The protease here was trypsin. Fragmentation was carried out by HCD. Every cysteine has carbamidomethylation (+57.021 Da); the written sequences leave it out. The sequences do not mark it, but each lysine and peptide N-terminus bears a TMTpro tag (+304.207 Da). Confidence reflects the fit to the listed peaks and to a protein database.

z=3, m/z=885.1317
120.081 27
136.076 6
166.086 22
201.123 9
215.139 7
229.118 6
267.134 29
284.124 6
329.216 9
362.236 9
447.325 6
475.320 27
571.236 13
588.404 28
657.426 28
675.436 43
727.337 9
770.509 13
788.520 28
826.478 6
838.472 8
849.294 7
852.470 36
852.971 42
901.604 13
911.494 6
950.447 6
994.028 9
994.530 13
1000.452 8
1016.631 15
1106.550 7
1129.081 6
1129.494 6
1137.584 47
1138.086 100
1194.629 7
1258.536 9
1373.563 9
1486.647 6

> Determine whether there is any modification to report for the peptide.
None.

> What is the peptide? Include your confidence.
GIISILDEECLRPGEATDLTF (99%)

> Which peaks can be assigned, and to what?
166.086 y1+; 267.134 y2+; 950.447 y9+; 1106.550 y10+; 362.236 b1+; 475.320 b2+; 588.404 b3+; 675.436 b4+; 788.520 b5+; 901.604 b6+; 1016.631 b7+; 852.470 b12++; 994.028 b15++; 1137.584 b18++; 657.426 b4-H2O+; 770.509 b5-H2O+; 1129.081 b18-NH3++; 447.325 a2+; 201.123 int. IS; 215.139 int. LT; 229.118 int. LD; 284.124 int. PGE; 571.236 int. PGEATD; 120.081 imm. F; 852.971 b12++ iso1; 994.530 b15++ iso1; 1138.086 b18++ iso1

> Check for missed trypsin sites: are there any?
There are none.

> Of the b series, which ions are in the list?
b1, b2, b3, b4, b5, b6, b7, b12, b15 and b18.

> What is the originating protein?
Unconventional myosin-Ic (Myo1c, Q9WTI7, Mus musculus), residues 489 to 509.